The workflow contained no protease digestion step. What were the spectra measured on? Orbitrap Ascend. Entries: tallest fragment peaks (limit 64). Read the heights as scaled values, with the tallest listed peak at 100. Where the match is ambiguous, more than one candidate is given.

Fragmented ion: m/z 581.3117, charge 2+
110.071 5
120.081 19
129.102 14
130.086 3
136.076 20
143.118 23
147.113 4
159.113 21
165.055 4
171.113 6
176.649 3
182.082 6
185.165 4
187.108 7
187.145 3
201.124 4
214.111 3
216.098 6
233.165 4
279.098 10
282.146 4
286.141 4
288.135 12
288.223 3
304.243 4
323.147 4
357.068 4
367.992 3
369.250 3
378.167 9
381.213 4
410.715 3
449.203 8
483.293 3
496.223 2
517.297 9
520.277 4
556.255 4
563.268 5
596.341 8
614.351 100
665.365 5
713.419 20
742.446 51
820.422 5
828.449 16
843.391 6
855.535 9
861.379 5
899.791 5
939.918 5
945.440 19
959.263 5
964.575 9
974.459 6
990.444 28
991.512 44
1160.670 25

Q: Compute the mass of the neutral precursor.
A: First m/z − 1.00728, then × 2: 1160.609 Da.

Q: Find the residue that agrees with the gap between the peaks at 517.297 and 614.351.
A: The match is proline (P): gap 97.054, residue mass 97.053.

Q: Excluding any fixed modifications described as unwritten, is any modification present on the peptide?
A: Modifications to report: none.

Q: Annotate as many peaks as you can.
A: 129.102 y1-H2O, 130.086 y1-NH3, 136.076 immonium Y, 143.118 a2, 147.113 y1, 159.113 internal SV-CO, 171.113 b2, 187.108 internal SV, 279.098 internal YD, 282.146 internal PPS, 378.167 internal VYD, 381.213 internal VPPS, 449.203 b4, 517.297 y5, 596.341 y6-H2O, 614.351 y6, 713.419 y7, 828.449 y8, 991.512 y9

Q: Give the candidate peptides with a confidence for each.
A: AVYDVPPSVSK
Conf.: 0.99

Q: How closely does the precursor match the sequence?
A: That is an error of +1.0 ppm, since the calculated m/z is 581.3111.

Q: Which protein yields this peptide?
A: Breast cancer anti-estrogen resistance protein 1 (BCAR1, P56945), residues 304 to 314.

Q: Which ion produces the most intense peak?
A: That peak, m/z 614.351, is y6: the last 6 residues (PPSVSK), charge 1+.

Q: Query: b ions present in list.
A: b2 and b4.